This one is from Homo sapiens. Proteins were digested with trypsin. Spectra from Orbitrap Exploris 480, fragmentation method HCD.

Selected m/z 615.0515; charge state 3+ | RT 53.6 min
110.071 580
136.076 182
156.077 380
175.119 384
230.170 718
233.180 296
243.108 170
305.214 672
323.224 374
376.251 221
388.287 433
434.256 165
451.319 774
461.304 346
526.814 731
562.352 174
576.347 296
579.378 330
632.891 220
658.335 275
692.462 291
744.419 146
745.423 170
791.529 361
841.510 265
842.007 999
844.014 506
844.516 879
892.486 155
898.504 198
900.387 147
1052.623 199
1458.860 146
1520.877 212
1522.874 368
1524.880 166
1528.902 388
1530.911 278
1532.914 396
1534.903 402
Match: [TMTpro]-AK[TMTpro]EDVLQK[TMTpro] - 0.99
Chemical formula: C64[13C]21H146N14[15N]6O23
Mass error: -3.8 ppm
Matched intensity: 30%
Backbone bonds with an ion: 5 of 7
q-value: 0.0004
Protein: Utrophin (UTRN, P46939)
Protein positions: 1171-1178
Neutral mass: 1842.133 Da
Order not fixed by the main ion series: K2-D4
Peak identities: 305.214 [intact tag], 376.251 [b1], 451.319 [y1], 526.814 [b4++], 562.352 [y2-NH3], 576.347 [b5++], 579.378 [y2], 632.891 [b6++], 692.462 [y3], 791.529 [y4], 1052.623 [b4]